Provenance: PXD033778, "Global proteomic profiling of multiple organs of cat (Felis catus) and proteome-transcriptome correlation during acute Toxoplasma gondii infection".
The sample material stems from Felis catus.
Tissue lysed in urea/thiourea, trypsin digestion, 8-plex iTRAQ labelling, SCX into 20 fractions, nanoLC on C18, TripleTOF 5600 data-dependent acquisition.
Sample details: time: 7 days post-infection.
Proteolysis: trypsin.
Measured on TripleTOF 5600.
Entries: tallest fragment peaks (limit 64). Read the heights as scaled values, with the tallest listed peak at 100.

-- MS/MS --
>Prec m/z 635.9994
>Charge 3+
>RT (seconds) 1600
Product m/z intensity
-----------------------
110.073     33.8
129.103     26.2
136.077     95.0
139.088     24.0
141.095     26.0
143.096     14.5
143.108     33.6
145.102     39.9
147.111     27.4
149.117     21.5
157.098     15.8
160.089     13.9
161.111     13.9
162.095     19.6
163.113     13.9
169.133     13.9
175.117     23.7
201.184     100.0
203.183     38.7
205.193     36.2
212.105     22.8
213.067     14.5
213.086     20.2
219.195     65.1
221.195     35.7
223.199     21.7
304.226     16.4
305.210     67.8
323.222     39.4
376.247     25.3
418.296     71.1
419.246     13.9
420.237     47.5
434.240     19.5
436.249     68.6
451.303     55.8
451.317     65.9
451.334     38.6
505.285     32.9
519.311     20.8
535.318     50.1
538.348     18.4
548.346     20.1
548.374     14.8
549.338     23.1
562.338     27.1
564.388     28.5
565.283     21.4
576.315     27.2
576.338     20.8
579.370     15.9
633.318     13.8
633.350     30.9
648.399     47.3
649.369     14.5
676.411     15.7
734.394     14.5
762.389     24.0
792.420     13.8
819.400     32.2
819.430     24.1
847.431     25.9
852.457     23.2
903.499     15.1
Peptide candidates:
  [iTRAQ8plex]-AEQVDPNFYSK[iTRAQ8plex] (prob. 0.90)
PTMs: an iTRAQ 8-plex tag on the N-terminus and an iTRAQ 8-plex tag on K11
Calculated mass: 1905.0094 Da
Bond coverage: 6 of 10
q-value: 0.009
Protein match: Regulator of microtubule dynamics protein 1 (RMDN1, A0ABI7YKP8)
Location: 254-264
Protein's organism: Felis catus
Precursor neutral mass: 1904.976 Da
Peaks accounted for: 136.077 [imm Y] | 305.210 [whole tag] | 451.317 [y1] | 505.285 [b2] | 633.350 [b3] | 847.431 [b5] | 376.247 [b1] | 538.348 [y2]